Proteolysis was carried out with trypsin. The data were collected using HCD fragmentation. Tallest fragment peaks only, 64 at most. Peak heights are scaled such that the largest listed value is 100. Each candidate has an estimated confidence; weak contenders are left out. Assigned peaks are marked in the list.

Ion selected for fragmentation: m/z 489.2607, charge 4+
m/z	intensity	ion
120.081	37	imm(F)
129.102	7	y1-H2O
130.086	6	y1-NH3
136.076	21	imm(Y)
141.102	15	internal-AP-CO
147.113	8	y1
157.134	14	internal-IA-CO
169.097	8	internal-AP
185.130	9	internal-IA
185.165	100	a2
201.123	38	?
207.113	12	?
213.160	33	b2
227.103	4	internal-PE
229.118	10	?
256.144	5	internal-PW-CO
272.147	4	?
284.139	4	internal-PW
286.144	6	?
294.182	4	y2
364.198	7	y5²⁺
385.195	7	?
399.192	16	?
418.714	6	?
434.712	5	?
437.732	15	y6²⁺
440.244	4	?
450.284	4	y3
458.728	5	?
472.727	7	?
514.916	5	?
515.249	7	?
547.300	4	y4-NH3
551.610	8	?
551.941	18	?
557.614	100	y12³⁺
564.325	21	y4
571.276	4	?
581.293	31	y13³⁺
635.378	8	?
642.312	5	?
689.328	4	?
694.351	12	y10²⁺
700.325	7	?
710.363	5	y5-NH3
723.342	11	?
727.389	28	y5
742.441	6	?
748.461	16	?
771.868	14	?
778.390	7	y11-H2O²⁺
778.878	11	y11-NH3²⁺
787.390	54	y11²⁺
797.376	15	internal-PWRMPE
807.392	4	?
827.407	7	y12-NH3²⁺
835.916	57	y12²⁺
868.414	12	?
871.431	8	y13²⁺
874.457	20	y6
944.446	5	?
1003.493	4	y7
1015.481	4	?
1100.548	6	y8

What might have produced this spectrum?
VIAPWRMPEFYNRFK
ID confidence: confident, 99%